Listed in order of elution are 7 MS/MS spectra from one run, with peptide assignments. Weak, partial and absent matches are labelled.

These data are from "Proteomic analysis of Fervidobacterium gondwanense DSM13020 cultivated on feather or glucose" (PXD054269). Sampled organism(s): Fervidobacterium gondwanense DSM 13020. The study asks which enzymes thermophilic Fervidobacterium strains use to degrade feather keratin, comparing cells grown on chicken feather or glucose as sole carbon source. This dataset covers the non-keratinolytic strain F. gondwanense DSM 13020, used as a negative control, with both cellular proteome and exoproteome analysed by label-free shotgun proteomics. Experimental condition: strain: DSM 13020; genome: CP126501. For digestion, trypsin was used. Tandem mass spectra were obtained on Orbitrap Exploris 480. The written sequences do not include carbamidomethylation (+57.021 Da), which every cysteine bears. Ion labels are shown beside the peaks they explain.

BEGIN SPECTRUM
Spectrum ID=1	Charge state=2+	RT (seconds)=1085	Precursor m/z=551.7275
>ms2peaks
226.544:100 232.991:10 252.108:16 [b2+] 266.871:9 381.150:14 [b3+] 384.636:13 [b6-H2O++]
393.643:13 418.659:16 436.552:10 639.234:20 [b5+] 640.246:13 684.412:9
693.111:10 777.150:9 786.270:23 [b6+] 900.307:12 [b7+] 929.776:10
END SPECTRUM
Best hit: NHEEEM[Oxidation]NAL
Conf.: 99%

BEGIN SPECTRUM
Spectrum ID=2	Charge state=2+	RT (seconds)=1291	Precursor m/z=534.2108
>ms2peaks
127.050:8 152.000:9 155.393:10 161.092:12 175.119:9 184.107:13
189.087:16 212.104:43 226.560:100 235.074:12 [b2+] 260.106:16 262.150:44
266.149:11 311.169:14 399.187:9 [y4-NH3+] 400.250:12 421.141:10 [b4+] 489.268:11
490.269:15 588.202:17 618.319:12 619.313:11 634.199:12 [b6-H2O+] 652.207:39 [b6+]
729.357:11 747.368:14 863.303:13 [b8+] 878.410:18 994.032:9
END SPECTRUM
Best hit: M[Oxidation]SGECAPNVS
Conf.: 80%
Competing matches: something else [20%]

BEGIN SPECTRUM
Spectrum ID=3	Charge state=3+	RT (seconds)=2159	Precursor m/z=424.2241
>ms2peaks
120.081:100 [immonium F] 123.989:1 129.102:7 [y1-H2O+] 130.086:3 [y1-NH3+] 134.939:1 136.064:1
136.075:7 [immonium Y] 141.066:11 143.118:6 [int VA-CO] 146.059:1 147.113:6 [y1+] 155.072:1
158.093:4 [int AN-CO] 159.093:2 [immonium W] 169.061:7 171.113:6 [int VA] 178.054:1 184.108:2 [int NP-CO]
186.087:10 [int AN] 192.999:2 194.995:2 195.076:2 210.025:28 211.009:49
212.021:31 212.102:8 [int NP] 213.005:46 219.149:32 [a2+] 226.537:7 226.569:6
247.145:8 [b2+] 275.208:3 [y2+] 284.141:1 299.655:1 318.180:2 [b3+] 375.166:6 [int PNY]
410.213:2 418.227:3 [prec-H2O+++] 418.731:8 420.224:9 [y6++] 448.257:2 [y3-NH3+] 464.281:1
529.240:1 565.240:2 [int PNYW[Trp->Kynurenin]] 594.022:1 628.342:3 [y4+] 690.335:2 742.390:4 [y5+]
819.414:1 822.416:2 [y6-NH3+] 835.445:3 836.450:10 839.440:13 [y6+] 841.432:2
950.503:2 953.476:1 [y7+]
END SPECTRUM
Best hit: FVANPNYW[Trp->Kynurenin]KK
Conf.: 75%
Competing matches: something else [25%]

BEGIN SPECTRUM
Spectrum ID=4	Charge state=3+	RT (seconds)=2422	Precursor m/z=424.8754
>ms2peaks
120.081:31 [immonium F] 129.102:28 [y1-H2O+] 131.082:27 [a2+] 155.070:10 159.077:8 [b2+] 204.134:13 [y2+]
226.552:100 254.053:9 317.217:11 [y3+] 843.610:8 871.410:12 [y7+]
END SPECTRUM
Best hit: SADKDYFELGK
Conf.: 90%

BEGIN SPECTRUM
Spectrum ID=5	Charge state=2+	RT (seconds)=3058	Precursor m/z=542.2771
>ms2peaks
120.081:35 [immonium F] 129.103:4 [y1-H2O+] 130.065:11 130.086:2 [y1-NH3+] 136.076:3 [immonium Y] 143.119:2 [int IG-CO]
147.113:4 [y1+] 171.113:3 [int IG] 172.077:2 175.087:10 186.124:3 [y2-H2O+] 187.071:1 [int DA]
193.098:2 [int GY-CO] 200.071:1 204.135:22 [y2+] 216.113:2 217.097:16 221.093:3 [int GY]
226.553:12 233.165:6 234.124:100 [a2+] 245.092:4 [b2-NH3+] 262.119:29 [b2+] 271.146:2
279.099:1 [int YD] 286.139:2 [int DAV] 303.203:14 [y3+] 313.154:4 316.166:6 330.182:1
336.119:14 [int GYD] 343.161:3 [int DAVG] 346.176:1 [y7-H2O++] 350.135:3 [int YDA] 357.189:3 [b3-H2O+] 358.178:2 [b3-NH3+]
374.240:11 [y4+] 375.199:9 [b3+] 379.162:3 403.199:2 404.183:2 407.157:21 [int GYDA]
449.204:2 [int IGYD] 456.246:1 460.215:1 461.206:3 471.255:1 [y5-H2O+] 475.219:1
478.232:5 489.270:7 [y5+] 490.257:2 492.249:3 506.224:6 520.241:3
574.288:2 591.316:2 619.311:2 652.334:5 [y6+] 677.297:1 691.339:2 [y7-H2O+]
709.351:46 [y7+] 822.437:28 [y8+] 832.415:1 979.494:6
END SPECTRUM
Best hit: NFIGYDAVGK
Conf.: 99%

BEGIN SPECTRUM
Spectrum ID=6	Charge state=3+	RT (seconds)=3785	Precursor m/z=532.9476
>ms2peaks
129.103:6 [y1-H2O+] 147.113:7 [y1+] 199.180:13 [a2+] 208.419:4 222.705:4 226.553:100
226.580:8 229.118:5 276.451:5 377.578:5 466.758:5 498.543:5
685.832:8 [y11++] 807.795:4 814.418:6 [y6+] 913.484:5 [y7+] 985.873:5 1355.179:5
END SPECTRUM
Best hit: ILDENVVKDYW[Trp->Kynurenin]AK
Conf.: 35%
Competing matches: something else [65%]

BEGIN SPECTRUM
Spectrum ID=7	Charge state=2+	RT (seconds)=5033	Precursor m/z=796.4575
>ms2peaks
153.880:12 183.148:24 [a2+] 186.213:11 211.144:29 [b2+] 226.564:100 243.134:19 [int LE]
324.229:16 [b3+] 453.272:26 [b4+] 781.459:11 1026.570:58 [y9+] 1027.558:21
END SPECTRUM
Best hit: PLLEIPLQQIDNAK
Conf.: 90%